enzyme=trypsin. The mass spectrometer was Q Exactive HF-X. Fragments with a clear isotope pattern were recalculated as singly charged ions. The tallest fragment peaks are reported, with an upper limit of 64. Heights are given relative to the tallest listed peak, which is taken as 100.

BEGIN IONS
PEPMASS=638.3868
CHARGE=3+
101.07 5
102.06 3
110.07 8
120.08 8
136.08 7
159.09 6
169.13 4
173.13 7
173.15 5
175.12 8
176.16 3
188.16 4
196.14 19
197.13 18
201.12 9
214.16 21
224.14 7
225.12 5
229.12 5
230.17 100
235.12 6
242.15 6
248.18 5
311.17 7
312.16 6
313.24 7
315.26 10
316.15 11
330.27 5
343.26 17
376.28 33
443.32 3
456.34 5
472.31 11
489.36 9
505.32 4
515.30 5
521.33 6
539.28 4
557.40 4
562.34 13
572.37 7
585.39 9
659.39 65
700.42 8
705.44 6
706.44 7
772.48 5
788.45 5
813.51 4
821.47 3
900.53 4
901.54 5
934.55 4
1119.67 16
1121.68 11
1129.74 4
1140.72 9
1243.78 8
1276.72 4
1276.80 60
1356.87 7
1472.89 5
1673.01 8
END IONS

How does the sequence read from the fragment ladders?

The precursor at m/z 638.3868 with charge 3+ has a neutral mass of 1912.139 Da.

From a start of water plus a proton (19.018), the y ions read from the C-terminal end:
y1 376.28: +357.26 = K(+229.16)
y2 505.32: +129.04 = E
y3 562.34: +57.02 = G
y4 659.39: +97.05 = P
y5 772.48: +113.09 = L/I
y6 1129.74: +357.26 = K(+229.16)
y7 1243.78: +114.04 = N
y8 1356.87: +113.09 = L/I
Going from the last y ion to the whole peptide (MH+): 556.28 = an unresolved gap

Reading, N- to C-terminus: [556.28 Da]LNK[+229.1629]LPGEK[+229.1629] (unresolved stretches are given as masses). L stands for leucine or isoleucine, which have the same mass.

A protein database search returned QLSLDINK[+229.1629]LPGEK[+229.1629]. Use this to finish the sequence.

556.28: QLSLD, 556.286 by calculation
Total: 1912.140 Da calculated, 1912.139 Da from the precursor.

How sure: confident, 99%
Matched peaks: y1 (376.28), y2 (505.32), y3 (562.34), y4 (659.39), y5 (772.48), y6 (1129.74), y7 (1243.78), y8 (1356.87), b2 (242.15), b2-H2O (224.14), b2-NH3 (225.12), b3-H2O (311.17), b3-NH3 (312.16), b5-H2O (539.28), a1 (101.07), a2 (214.16), internal SLD (316.15), internal INK[+229.1629] (585.39), internal DINK[+229.1629] (700.42), Imm-E (102.06), tag ion (230.17)